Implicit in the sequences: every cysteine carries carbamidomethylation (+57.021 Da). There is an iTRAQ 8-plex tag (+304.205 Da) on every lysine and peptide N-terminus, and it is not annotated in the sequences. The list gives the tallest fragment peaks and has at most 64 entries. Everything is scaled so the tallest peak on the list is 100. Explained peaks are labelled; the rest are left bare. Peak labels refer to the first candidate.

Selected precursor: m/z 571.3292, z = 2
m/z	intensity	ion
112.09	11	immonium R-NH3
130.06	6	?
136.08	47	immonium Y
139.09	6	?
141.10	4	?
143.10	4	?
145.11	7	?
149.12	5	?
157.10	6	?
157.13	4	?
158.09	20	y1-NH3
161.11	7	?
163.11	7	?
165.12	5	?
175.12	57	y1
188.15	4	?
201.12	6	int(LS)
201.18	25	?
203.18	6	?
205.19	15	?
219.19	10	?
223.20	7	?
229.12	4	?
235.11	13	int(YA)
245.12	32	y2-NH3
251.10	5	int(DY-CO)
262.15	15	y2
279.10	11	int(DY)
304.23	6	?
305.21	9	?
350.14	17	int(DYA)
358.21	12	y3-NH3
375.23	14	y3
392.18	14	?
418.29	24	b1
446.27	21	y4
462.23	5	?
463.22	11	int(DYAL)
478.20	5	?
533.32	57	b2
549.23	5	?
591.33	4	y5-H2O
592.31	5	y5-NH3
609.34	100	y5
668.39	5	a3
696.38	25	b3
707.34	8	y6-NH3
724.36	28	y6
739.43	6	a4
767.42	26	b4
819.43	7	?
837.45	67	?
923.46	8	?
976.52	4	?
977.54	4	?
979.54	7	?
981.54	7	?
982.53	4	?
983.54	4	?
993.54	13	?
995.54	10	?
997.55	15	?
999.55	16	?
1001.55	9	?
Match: LDYALSR (99%)
Elemental formula: C44[13C]7H84N13[15N]O15
Error: -0.6 ppm
Share of listed intensity explained: 62%
Bond coverage: 6 of 6
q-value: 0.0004

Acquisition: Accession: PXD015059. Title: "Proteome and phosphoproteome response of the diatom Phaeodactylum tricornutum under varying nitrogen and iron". In terms of species, the sample is from Phaeodactylum tricornutum. Experimental condition: material: cells. Digestion was done with trypsin. Spectrometer: LTQ Orbitrap Velos.